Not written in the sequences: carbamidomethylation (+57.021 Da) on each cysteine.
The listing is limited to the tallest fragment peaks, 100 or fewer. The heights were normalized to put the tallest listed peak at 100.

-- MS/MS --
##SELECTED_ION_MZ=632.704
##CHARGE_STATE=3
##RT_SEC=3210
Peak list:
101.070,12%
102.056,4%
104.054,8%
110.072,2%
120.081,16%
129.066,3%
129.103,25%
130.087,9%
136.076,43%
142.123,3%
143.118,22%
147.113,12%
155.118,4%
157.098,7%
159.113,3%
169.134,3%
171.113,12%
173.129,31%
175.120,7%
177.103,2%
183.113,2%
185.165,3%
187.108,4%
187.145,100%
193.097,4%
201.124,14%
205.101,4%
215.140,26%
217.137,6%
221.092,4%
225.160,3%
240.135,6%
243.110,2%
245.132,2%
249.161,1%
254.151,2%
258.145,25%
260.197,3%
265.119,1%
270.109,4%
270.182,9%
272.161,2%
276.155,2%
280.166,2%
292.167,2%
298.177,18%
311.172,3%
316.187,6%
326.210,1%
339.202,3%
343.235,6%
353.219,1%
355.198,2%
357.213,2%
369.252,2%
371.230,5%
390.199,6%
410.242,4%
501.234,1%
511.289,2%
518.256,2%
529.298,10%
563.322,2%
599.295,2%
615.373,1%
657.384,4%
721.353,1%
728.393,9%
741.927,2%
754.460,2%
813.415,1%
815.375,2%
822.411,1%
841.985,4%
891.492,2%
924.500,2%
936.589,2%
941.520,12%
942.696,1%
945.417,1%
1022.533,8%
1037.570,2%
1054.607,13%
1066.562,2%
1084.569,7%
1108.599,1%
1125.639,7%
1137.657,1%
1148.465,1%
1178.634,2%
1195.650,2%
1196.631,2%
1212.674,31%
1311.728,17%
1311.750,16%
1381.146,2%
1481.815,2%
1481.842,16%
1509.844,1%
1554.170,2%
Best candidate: TLTVGIVSALGRPIQNEK, 0.99
Intensity explained: 67%
Bond coverage: 13 of 17
From protein: Trypsin (FUT82_10710, A0A0B7GW20)
Protein positions: 202-219
Matched peaks:
| m/z | ion |
|---|---|
| 101.070 | imm. Q |
| 102.056 | imm. E |
| 129.103 | y1-H2O |
| 130.087 | y1-NH3 |
| 143.118 | internal GI-CO |
| 147.113 | y1 |
| 157.098 | internal VG |
| 159.113 | internal VS-CO |
| 171.113 | internal GI |
| 173.129 | internal TV-CO |
| 183.113 | internal TV-H2O |
| 187.108 | internal VS |
| 187.145 | a2 |
| 201.124 | internal TV |
| 215.140 | b2 |
| 243.110 | internal QN |
| 254.151 | internal SAL-H2O |
| 258.145 | y2-H2O |
| 270.182 | internal VGI |
| 272.161 | internal SAL |
| 276.155 | y2 |
| 298.177 | b3-H2O |
| 316.187 | b3 |
| 339.202 | internal PIQ |
| 357.213 | internal GIVS |
| 369.252 | internal VGIV |
| 371.230 | internal LTVG |
| 390.199 | y3 |
| 501.234 | y4-NH3 |
| 518.256 | y4 |
| 563.322 | y10++ |
| 728.393 | y6 |
| 924.500 | y8-NH3 |
| 941.520 | y8 |
| 1037.570 | y9-NH3 |
| 1054.607 | y9 |
| 1108.599 | y10-NH3 |
| 1125.639 | y10 |
| 1195.650 | y11-NH3 |
| 1212.674 | y11 |
| 1311.728 | y12 |
| 1481.842 | y14 |

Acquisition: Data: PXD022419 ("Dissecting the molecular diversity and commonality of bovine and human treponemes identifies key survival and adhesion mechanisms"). Conditions of this sample: material: cell pellet. The proteins were cleaved with trypsin. The data come from Q Exactive.